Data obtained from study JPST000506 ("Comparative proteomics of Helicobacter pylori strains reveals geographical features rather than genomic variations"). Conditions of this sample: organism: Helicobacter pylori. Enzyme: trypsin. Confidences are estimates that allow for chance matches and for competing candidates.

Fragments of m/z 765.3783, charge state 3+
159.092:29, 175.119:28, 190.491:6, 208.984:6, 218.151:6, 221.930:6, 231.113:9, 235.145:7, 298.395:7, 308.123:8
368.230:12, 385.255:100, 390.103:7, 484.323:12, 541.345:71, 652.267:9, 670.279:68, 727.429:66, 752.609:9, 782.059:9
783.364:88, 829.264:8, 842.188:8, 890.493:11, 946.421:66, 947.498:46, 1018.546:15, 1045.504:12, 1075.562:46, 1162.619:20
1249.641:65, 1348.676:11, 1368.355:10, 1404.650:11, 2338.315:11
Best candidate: HSDTTQIYVSSGAGYWGVPLR
Certainty: secure, 99%
Mods: none | Molecular formula: C103H152N28O32 | Precursor mass error: +0.1 ppm | Matched intensity: 87% | Cleavages seen: 14 of 20 | Order not shown by the fragments: H1-Q6, P19-L20
Peak identities:
159.092  imm. W
175.119  y1+
368.230  y3-NH3+
385.255  y3+
484.323  y4+
541.345  y5+
652.267  b6-H2O+
670.279  b6+
727.429  y6+
783.364  b7+
890.493  y7+
946.421  b8+
947.498  y8+
1018.546  y9+
1045.504  b9+
1075.562  y10+
1162.619  y11+
1249.641  y12+
1348.676  y13+
1404.650  b14+